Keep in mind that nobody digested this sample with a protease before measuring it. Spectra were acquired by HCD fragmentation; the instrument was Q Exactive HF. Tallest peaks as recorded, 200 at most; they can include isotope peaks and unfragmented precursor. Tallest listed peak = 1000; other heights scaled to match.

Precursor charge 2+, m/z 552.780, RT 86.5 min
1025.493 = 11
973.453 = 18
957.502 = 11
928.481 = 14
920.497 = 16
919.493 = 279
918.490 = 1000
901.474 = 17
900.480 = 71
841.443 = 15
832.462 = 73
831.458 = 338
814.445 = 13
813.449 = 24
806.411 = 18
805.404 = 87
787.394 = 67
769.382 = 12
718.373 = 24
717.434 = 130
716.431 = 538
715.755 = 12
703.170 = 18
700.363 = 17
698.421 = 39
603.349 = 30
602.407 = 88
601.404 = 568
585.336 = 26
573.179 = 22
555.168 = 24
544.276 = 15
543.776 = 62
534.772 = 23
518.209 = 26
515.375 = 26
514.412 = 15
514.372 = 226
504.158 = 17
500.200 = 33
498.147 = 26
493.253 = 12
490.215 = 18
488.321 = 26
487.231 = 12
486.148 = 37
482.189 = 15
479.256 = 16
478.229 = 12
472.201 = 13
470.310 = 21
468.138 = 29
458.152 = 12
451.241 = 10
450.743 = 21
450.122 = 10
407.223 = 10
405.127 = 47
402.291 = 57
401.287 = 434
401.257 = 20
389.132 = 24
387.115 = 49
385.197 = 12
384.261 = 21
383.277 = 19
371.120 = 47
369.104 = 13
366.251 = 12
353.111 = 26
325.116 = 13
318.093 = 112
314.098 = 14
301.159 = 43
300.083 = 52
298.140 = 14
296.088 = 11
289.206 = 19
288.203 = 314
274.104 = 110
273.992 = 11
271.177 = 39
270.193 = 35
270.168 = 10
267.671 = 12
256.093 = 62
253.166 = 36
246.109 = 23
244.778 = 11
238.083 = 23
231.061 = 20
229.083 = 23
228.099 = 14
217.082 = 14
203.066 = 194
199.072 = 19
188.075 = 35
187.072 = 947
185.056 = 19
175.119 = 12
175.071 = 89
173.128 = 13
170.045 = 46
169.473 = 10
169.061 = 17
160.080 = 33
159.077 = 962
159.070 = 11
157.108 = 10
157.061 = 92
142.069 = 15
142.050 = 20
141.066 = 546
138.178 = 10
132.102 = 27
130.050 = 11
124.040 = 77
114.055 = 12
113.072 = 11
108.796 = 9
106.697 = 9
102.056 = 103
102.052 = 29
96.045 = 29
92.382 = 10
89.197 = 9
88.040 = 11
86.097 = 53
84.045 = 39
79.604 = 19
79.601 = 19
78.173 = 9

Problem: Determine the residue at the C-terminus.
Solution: The residue is leucine or isoleucine (L/I).

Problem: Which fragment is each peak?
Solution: 918.490 is y8, 159.077 is a2, 187.072 is b2, 601.404 is y5, 716.431 is y6, 401.287 is y3, 831.458 is y7, 288.203 is y2, 919.493 is y8 iso1, 514.372 is y4, 203.066 is internal-SD, 717.434 is y6 iso1, 318.093 is internal-SDD, 274.104 is b3, 102.056 is imm E, 175.071 is internal-SD-CO, 602.407 is y5 iso1, 832.462 is y7 iso1, 900.480 is y8-H2O, 543.776 is precursor-H2O 2+, 256.093 is b3-H2O, 402.291 is y3 iso1, 86.097 is imm L/I, 300.083 is internal-SDD-H2O, 405.127 is internal-SDDS, 371.120 is b4-H2O, 271.177 is y2-NH3, 84.045 is imm E-H2O, 698.421 is y6-H2O, 486.148 is b5-H2O, 270.193 is y2-H2O, 188.075 is b2 iso1, 160.080 is a2 iso1, 132.102 is y1, 515.375 is y4 iso1, 813.449 is y7-H2O, 389.132 is b4, 246.109 is a3, 573.179 is b6-H2O, 450.743 is y8-H2O 2+, 384.261 is y3-NH3, 470.310 is internal-SILR, 231.061 is internal-DD, 199.072 is internal-ES-H2O, 185.056 is internal-SD-H2O, 383.277 is y3-H2O, 289.206 is y2 iso1, 973.453 is b9, 504.158 is b5, 169.061 is b2-H2O, 920.497 is y8 iso2, 544.276 is precursor-H2O 2+ iso1, 217.082 is internal-ES, 814.445 is y7-H2O iso1, 487.231 is b9 2+, 478.229 is b9-H2O 2+, 88.040 is imm D, 407.223 is y7-H2O 2+, 451.241 is y8-H2O 2+ iso1

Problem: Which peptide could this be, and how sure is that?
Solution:
1) GESDDSILRL [99%]